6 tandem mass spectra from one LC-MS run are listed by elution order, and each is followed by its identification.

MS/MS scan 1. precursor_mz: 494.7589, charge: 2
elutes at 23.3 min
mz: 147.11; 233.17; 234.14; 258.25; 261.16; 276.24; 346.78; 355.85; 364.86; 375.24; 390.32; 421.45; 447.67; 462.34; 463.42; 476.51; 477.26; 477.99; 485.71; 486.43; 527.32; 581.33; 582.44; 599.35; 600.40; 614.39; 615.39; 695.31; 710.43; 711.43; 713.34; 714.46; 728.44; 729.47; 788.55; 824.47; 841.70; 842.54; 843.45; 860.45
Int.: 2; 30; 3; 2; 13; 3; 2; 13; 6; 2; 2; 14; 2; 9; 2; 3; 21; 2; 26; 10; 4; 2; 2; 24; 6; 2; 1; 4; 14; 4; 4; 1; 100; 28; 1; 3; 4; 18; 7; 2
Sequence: FIEHSVEK
Estimated confidence: high
PTMs: none; Chemical formula: C45H69N11O14; Calculated monoisotopic mass: 987.5025 Da; Share of listed intensity explained: 84%; Cleavages seen: 7 of 7; From protein: Ribulose-phosphate 3-epimerase (rpe, A0A139JTB4); Protein's organism: Bacteroides thetaiotaomicron
Peak labels: 147.11 [y1], 276.24 [y2], 375.24 [y3], 462.34 [y4], 599.35 [y5], 728.44 [y6], 364.86 [y6(2+)], 421.45 [y7(2+)], 261.16 [b2], 390.32 [b3], 527.32 [b4], 614.39 [b5], 713.34 [b6], 842.54 [b7], 258.25 [y2-H2O], 581.33 [y5-H2O], 582.44 [y5-NH3], 710.43 [y6-H2O], 355.85 [y6-H2O(2+)], 233.17 [a2], 485.71 [precursor-H2O(2+)], 463.42 [y4+i], 600.40 [y5+i], 714.46 [b6+i], 729.47 [y6+i], 843.45 [b7+i]

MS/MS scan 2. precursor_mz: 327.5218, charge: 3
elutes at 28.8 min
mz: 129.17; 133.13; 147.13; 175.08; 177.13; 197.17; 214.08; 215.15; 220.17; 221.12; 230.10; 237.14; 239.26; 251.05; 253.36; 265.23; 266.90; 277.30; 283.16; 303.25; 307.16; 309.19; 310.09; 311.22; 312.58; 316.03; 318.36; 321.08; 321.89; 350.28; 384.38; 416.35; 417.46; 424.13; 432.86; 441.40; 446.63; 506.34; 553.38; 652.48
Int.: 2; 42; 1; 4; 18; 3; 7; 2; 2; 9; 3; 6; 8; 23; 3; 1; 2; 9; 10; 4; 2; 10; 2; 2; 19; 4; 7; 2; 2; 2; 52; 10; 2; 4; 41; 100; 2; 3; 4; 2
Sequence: VNDVHLGVK
Estimated confidence: high
PTMs: none; Chemical formula: C43H73N13O13; Calculated monoisotopic mass: 979.5451 Da; Share of listed intensity explained: 47%; Cleavages seen: 6 of 8
Peak labels: 303.25 [y3], 416.35 [y4], 553.38 [y5], 277.30 [y5(2+)], 652.48 [y6], 384.38 [y7(2+)], 441.40 [y8(2+)], 214.08 [b2], 283.16 [b5(2+)], 197.17 [b2-NH3], 417.46 [y4+i]

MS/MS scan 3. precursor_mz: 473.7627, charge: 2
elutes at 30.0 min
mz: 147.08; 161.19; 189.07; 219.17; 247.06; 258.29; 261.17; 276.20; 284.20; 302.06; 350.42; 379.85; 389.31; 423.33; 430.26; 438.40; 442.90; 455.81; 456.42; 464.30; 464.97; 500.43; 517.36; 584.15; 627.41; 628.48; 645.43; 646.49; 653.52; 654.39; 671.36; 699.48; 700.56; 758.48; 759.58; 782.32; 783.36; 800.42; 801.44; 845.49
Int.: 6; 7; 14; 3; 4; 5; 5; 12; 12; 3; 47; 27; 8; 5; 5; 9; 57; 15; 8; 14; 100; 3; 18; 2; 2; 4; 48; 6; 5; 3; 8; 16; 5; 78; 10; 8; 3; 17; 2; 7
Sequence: TSLQQLEK
Estimated confidence: high
PTMs: none; Chemical formula: C40H71N11O15; Calculated monoisotopic mass: 945.5131 Da; Share of listed intensity explained: 67%; Cleavages seen: 7 of 7
Peak labels: 147.08 [y1], 276.20 [y2], 389.31 [y3], 517.36 [y4], 645.43 [y5], 758.48 [y6], 379.85 [y6(2+)], 845.49 [y7], 423.33 [y7(2+)], 189.07 [b2], 302.06 [b3], 430.26 [b4], 671.36 [b6], 800.42 [b7], 627.41 [y5-H2O], 284.20 [b3-H2O], 653.52 [b6-H2O], 782.32 [b7-H2O], 161.19 [a2], 464.97 [precursor-H2O(2+)], 646.49 [y5+i], 759.58 [y6+i], 801.44 [b7+i]

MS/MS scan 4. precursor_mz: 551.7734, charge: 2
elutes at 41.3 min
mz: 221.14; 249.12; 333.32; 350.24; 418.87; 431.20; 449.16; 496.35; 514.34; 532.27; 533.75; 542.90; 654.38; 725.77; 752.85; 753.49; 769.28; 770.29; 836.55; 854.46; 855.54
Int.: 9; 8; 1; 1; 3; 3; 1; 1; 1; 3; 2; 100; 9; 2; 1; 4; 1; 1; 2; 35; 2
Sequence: TFTVTGYADK
Estimated confidence: high
PTMs: none; Chemical formula: C50H75N11O17; Calculated monoisotopic mass: 1101.5342 Da; Share of listed intensity explained: 93%; Cleavages seen: 4 of 9
Peak labels: 496.35 [y4], 654.38 [y6], 753.49 [y7], 854.46 [y8], 249.12 [b2], 350.24 [b3], 418.87 [y8-H2O(2+)], 431.20 [b4-H2O], 532.27 [b5-H2O], 221.14 [a2], 542.90 [precursor-H2O(2+)], 855.54 [y8+i]

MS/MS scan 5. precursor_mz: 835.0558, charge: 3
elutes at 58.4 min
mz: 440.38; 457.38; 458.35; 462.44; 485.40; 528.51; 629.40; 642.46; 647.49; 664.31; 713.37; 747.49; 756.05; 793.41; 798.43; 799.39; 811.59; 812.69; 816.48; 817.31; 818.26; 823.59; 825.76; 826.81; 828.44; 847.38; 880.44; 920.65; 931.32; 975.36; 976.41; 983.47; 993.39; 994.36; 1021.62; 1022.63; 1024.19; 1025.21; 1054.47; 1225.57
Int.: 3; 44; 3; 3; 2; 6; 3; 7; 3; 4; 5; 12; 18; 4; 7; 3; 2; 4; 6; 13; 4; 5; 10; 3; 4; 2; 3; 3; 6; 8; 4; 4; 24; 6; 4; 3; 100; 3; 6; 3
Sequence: TGNYEVESLPVEEEVDANAPANR
Estimated confidence: fairly high
PTMs: none; Chemical formula: C105H163N29O42; Calculated monoisotopic mass: 2502.1510 Da; Share of listed intensity explained: 66%; Cleavages seen: 9 of 22; From protein: 3'-5' exonuclease domain-containing protein 2 (DW011_06945, A0A0P0FSZ7); Protein's organism: Bacteroides thetaiotaomicron
Peak labels: 457.38 [y4], 528.51 [y5], 642.46 [y6], 713.37 [y7], 828.44 [y8], 756.05 [y14(2+)], 812.69 [y15(2+)], 920.65 [y17(2+)], 664.31 [b6], 793.41 [b7], 880.44 [b8], 993.39 [b9], 1024.19 [b19(2+)], 458.35 [y4+i], 994.36 [b9+i]

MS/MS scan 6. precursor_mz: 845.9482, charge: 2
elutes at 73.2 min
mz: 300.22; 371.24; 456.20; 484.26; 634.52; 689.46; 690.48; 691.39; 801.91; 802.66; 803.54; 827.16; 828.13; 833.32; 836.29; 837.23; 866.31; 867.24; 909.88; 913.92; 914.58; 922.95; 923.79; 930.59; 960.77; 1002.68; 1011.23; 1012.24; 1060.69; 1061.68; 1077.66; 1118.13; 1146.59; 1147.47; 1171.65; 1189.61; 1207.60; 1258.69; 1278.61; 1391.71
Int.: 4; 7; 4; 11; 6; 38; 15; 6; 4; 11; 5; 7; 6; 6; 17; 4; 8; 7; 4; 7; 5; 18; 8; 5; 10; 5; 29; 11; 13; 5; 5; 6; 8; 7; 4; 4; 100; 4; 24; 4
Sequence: IGEIAPDFTITLTDGK
Estimated confidence: fairly high
PTMs: none; Chemical formula: C76H123N17O26; Calculated monoisotopic mass: 1689.8825 Da; Share of listed intensity explained: 35%; Cleavages seen: 4 of 15
Peak labels: 634.52 [y6], 1207.60 [y11], 1278.61 [y12], 1391.71 [y13], 300.22 [b3], 484.26 [b5], 1189.61 [y11-H2O], 456.20 [a5]

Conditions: The origin of the sample is Bacteroides thetaiotaomicron. The sample: strain: 3731. The enzyme used for digestion was trypsin. Acquired on LTQ Orbitrap Classic with CID. Low-resolution MS/MS; allow 0.5 m/z on fragment masses.